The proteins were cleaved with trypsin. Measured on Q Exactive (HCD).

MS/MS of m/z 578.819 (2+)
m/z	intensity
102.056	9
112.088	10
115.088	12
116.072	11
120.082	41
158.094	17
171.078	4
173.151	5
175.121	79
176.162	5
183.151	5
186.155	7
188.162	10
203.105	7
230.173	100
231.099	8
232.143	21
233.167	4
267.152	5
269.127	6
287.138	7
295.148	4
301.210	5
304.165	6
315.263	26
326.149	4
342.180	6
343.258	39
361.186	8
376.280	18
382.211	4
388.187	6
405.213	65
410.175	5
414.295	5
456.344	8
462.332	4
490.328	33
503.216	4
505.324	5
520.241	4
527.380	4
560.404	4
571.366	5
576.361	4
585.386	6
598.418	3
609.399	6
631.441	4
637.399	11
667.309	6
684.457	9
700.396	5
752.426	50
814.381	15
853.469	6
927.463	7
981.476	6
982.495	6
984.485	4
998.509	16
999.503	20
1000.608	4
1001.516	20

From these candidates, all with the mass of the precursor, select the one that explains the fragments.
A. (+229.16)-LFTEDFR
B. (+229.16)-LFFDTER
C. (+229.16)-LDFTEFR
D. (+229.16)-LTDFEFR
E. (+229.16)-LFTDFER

B, (+229.16)-LFFDTER. Matched fragment ions of the b and y series: 6 for A, 11 for B, 4 for C, 4 for D and 8 for E.

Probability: 99%
Peak annotations:
- y1, 175.121
- y2, 304.165
- y3, 405.213
- y4, 520.241
- y5, 667.309
- y6, 814.381
- b1, 343.258
- b2, 490.328
- b3, 637.399
- b4, 752.426
- b5, 853.469
- y1-NH3, 158.094
- y2-NH3, 287.138
- y3-NH3, 388.187
- y4-NH3, 503.216
- a1, 315.263
- a2, 462.332
- a3, 609.399
- internal TE-CO, 203.105
- internal TE, 231.099
- internal FF-CO, 267.152
- internal FF, 295.148
- internal FFD, 410.175
- immonium E, 102.056
- immonium R-NH3, 112.088
- immonium F, 120.082
- tag ion, 230.173
Likely also present: (+229.16)-ALLALAK(+229.16), charge 2, m/z 579.41; its peaks: y1 376.280, b2 414.295, b3 527.380, y3 560.404, b4 598.418, y4 631.441